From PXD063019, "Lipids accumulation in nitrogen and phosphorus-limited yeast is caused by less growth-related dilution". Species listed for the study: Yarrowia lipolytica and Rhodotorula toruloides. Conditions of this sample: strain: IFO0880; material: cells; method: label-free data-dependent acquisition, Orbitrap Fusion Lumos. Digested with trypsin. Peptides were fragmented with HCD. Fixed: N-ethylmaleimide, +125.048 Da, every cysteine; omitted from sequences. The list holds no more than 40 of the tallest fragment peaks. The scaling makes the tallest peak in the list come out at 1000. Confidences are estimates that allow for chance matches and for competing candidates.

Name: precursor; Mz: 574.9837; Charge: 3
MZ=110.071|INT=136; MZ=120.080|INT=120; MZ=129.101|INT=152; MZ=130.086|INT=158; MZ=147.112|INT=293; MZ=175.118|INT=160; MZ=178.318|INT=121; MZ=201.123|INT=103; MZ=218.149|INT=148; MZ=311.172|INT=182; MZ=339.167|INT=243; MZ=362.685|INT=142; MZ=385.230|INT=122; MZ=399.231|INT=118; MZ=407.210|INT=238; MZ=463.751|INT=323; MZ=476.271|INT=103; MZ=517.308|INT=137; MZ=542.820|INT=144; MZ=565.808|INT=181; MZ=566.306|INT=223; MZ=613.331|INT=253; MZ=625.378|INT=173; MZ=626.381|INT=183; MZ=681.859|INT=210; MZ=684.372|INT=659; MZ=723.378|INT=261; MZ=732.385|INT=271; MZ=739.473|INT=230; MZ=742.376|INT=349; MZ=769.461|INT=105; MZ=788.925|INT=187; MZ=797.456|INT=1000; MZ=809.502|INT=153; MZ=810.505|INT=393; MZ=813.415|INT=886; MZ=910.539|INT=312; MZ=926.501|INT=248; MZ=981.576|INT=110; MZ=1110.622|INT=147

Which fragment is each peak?
y1 (147.112), y4 (476.271), y5 (613.331), y6 (742.376), y7 (813.415), y7++ (407.210), y8 (926.501), y8++ (463.751), b6 (684.372), b7 (797.456), b7++ (399.231), b8 (910.539), b9 (981.576), b10 (1110.622), b12++ (681.859), b13++ (732.385), b14++ (788.925), y1-H2O (129.101), y1-NH3 (130.086), y6-H2O++ (362.685), b13-H2O++ (723.378), a7 (769.461), imm. H (110.071)

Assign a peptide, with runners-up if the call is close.
IRDLEGLLAEHDTIK (99%)

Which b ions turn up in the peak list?
b6, b7, b8, b9, b10, b12, b13 and b14.

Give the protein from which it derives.
RHTO0S19e02256g1_1 (RHTO0S_19e02256g, A0A061BFB6, Rhodotorula toruloides), residues 339 to 353 (shared; other genes: 2).

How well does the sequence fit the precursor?
The calculated m/z is 574.9843, so the error is -1.1 ppm.

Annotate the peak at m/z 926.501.
The peak at m/z 926.501 comes from y8, that is, the last 8 residues (LAEHDTIK), charge 1+.